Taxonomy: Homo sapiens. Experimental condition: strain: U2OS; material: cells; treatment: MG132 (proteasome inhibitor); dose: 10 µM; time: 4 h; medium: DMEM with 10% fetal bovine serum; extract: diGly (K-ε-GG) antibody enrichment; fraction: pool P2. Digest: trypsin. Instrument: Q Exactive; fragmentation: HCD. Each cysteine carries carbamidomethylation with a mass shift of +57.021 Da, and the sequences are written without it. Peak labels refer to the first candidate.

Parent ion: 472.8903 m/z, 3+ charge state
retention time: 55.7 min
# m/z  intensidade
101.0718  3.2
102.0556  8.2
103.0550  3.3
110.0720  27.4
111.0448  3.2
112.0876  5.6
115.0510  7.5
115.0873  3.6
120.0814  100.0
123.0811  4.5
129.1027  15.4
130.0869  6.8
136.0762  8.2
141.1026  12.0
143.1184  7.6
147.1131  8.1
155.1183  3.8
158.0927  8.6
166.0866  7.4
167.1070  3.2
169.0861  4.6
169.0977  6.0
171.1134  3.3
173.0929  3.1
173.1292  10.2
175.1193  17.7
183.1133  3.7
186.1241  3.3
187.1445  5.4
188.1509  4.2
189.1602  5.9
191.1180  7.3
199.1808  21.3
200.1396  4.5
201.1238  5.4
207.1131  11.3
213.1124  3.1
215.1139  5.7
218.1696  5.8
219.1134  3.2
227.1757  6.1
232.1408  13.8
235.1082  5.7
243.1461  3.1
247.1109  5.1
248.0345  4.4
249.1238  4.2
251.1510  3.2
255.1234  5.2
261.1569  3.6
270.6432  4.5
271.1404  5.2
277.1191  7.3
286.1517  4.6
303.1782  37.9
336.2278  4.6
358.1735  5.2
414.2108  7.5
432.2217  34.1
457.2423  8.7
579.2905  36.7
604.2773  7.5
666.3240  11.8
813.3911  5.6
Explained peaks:
ion	m/z
y_1 +R	175.1193
y_2 +G	232.1408
y_3 +A	303.1782
y_4 +E	432.2217
y_5 +F	579.2905
y_6 +S	666.3240
y_7 +F	813.3911
b_2 +DK[GG]	358.1735
b_3 +V	457.2423
b_4 +M[Oxidation]	604.2773
y_1-NH3	158.0927
y_2-NH3	215.1139
y_3-NH3	286.1517
y_4-H2O	414.2108
int(FS-CO)	207.1131
int(FS)	235.1082
int(VM[Oxidation])	247.1109
int(FE-CO)	249.1238
int(FE)	277.1191
immonium E	102.0556
immonium R-NH3	112.0876
immonium F	120.0814
Assignment: DK[GG]VM[Oxidation]FSFEAGR, very strong
Elemental formula: C61H93N17O20S; Calculated monoisotopic mass: 1415.6503 Da; Share of listed intensity explained: 57%; Cleavages seen: 9 of 10; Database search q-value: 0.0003; Taxon: Homo sapiens; Observed mass: 1415.649 Da; Residues the ladder does not order: D1-K2